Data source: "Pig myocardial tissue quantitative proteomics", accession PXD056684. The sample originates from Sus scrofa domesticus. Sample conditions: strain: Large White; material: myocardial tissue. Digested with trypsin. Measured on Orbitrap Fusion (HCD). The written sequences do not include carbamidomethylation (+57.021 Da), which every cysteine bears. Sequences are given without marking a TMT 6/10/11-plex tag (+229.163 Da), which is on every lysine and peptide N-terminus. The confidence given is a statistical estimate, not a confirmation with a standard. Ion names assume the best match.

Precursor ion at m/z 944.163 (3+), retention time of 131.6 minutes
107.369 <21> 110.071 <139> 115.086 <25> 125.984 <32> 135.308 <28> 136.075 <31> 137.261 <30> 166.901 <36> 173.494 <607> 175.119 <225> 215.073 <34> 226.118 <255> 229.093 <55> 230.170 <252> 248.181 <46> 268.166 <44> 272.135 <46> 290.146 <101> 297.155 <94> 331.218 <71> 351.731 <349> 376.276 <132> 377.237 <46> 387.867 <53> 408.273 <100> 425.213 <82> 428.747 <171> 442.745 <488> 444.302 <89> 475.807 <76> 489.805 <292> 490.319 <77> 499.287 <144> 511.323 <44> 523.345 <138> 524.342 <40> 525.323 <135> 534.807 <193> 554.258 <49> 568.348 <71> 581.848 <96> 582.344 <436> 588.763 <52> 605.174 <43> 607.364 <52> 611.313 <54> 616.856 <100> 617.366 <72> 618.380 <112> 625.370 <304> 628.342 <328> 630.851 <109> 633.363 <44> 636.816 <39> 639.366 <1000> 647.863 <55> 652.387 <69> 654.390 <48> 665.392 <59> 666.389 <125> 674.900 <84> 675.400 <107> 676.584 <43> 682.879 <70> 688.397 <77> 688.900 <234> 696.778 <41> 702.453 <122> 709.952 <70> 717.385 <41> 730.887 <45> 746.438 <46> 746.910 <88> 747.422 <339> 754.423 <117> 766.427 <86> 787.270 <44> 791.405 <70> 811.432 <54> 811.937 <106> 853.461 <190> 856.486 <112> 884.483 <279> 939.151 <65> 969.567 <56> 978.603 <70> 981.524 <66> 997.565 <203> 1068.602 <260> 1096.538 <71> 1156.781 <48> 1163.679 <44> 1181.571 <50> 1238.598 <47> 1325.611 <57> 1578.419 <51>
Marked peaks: 110.071 [H immonium], 230.170 [tag ion], 297.155 [int(APQ)], 376.276 [y1+], 377.237 [b1+], 425.213 [int(PQAQ)], 442.745 [b5++], 490.319 [b2+], 499.287 [b6++], 523.345 [y2+], 534.807 [b7++], 554.258 [int(PQAQE)], 618.380 [b3+], 652.387 [y3+], 682.879 [b10++], 746.910 [b11++], 747.422 [b4+], 766.427 [y4+], 811.432 [b12++], 853.461 [y5+], 856.486 [a5+], 884.483 [b5+], 969.567 [a6+], 981.524 [y6+], 997.565 [b6+], 1068.602 [b7+], 1096.538 [y7+]
Likeliest peptide: FLQEHLAPQAQEIDQSNEFK
Probability correct: 99%
Could also be: none in contention
PTMs: only the fixed ones
Elemental formula: C121[13C]8H198N30[15N]2O39
Bond coverage: 17 of 19
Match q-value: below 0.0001
Probable co-eluting peptide: KDLYANNVMSGGTTMYPGIADR, charge 3, m/z 944.82; its peaks: 175.119 [y1+], 290.146 [y2+], 628.342 [y6+], 702.453 [b2+], 791.405 [y7+], 978.603 [b4+], 1163.679 [b6+], 1325.611 [y13+]